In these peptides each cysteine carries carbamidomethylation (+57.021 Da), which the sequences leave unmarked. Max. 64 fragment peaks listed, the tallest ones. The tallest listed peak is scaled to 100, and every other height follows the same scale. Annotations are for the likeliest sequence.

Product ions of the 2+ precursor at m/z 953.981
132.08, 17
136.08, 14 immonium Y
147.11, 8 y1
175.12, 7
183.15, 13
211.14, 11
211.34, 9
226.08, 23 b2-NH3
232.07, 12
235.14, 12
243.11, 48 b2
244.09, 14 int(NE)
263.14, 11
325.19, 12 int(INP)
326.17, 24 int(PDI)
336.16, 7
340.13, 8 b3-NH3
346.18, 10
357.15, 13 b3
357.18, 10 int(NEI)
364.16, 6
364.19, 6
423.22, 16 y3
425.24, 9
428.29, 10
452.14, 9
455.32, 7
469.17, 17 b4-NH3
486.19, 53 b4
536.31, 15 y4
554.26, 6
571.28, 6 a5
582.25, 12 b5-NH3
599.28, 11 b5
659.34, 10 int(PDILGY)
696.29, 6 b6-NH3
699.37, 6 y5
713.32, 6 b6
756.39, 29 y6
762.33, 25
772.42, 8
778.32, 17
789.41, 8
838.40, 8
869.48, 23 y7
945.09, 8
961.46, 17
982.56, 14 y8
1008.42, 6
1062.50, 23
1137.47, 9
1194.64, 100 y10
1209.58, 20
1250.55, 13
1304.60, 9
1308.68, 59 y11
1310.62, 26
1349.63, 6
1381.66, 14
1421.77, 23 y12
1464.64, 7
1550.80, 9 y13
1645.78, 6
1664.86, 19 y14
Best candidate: NQNEINPDILGYIFEK
Posterior probability: 99%
Next best: none in contention
Modifications: none
Calculated mass: 1905.9472 Da
Intensity explained: 61%
Protein match: site-specific DNA-methyltransferase (adenine-specific) (slr6050, Q6YRV4)
Order not fixed by the main ion series: N1-Q2, P7-D8, F14-E15

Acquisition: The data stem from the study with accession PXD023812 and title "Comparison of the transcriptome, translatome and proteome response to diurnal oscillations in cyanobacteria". Sample from Synechocystis sp. PCC 6803 substr. GT-I. Recorded for this sample: strain: PCC 6803 substrain GT-I; material: cells; medium: BG-11; setting: turbidostat photobioreactor, artificial day-night light regime, 7% CO2. Cleaved with trypsin. The mass spectrometer used was Q Exactive HF, with HCD as the fragmentation method.